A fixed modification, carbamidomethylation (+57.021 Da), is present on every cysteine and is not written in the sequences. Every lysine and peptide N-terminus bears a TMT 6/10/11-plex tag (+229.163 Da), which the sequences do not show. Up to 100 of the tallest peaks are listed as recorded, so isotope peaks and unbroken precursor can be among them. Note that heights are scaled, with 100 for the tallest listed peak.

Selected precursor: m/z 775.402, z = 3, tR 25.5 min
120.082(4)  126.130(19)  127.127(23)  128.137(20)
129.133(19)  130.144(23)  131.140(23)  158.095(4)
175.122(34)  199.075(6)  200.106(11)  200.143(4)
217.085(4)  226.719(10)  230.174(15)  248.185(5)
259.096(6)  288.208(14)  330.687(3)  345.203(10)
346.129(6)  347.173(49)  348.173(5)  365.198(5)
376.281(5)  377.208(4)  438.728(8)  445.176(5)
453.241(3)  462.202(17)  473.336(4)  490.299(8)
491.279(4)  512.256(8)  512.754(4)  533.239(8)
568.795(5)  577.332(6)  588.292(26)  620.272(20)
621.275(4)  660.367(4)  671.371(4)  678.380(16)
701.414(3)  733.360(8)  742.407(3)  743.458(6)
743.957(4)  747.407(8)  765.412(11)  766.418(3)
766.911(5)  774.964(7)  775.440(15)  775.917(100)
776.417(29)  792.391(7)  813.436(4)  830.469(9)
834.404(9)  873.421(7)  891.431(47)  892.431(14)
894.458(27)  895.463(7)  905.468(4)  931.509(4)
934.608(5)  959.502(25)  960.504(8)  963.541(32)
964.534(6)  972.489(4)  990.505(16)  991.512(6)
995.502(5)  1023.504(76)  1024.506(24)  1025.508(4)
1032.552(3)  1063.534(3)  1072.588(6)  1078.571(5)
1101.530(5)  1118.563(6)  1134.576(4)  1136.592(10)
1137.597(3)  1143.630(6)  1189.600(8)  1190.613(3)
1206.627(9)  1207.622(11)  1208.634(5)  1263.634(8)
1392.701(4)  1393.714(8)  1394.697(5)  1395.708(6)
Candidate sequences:
1. M[Oxidation]ISTSEEIAQVGTISANGDR, 99%
PTMs: oxidation on M1
Chemical formula: C92[13C]4H163N26[15N]O37S
Theoretical neutral mass: 2323.1528 Da
Bonds covered: 11 of 19
Observed mass: 2323.184 Da
Ions assigned:
  126.130 reporter ion
  127.127 reporter ion
  128.137 reporter ion
  129.133 reporter ion
  130.144 reporter ion
  131.140 reporter ion
  158.095 y1-17
  175.122 y1
  230.174 intact tag
  346.129 int. SEE
  347.173 y3
  348.173 y3 13C
  377.208 b1
  490.299 b2
  577.332 b3
  660.367 b4-18
  678.380 b4
  701.414 b5-64
  747.407 b5-18
  765.412 b5
  766.418 b5 13C
  830.469 b6-64
  873.421 y9-17
  894.458 b6
  895.463 b6 13C
  959.502 b7-64
  960.504 b7-64 13C
  972.489 y10-17
  995.502 a7
  1023.504 b7
  1024.506 b7 13C
  1025.508 b7 13C2
  1072.588 b8-64
  1136.592 b8
  1137.597 b8 13C
  1143.630 b9-64
  1207.622 b9
  1208.634 b9 13C

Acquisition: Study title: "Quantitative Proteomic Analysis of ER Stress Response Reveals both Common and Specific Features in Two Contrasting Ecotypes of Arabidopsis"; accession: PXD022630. The sample derives from Arabidopsis thaliana. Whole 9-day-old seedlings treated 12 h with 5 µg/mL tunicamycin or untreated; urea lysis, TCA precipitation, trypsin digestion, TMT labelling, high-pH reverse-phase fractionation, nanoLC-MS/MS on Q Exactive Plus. enzyme=trypsin. Precursor fragmentation: HCD.